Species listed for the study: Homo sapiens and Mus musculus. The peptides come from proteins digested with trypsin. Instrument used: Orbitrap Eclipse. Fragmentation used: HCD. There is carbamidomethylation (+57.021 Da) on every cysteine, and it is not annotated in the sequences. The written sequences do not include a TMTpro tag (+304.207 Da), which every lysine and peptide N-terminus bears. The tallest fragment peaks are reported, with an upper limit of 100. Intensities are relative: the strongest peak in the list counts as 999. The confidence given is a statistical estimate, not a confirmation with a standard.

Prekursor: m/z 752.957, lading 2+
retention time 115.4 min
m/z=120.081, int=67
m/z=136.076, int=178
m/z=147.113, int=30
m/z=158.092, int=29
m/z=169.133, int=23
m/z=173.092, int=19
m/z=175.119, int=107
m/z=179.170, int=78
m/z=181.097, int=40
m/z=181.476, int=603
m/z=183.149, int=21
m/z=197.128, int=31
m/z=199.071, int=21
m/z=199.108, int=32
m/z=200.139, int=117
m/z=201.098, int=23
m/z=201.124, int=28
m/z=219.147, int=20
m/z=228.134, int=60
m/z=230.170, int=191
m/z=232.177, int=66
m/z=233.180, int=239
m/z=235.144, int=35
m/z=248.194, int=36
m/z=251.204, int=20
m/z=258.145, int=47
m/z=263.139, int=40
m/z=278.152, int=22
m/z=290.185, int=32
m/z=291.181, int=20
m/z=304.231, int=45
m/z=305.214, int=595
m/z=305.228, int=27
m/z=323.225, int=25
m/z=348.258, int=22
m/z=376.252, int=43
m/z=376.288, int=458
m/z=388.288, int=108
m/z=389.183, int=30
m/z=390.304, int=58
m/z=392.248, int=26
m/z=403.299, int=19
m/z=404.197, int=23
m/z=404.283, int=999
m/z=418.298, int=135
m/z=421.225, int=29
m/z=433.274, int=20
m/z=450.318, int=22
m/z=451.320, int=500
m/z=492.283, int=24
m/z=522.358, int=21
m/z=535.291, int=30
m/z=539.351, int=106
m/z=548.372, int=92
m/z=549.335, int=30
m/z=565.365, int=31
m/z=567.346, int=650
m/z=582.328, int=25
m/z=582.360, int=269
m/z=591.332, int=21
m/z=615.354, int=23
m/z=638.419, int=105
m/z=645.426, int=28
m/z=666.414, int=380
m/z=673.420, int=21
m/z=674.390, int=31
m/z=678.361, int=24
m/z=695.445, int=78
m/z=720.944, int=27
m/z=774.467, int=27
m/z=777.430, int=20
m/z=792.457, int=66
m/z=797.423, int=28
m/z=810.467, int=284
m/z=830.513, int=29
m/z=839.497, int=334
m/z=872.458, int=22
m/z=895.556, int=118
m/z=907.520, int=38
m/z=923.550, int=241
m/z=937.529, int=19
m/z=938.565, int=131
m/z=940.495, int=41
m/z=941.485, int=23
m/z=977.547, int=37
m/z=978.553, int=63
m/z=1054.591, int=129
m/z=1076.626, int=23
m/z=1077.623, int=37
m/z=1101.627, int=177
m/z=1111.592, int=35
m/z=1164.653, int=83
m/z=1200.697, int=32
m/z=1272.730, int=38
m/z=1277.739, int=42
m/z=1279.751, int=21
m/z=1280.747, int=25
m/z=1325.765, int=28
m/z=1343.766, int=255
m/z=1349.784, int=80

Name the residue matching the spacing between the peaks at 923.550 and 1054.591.
The difference is 131.041, which corresponds to methionine (M), residue mass 131.040.

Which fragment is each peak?
- immonium Y, 136.076
- int(YV-CO), 235.144
- int(SGL), 258.145
- int(YV), 263.139
- intact tag, 305.214
- a1, 376.288
- int(SGLM), 389.183
- b1, 404.283
- y1, 451.320
- a2, 539.351
- b2-H2O, 549.335
- b2, 567.346
- y2, 582.360
- a3, 638.419
- b3, 666.414
- y3, 695.445
- b5-H2O, 792.457
- b5, 810.467
- y5, 839.497
- a6, 895.556
- b6, 923.550
- y6, 938.565
- b7, 1054.591
- y7, 1101.627

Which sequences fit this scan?
VYVSGLMK [99%]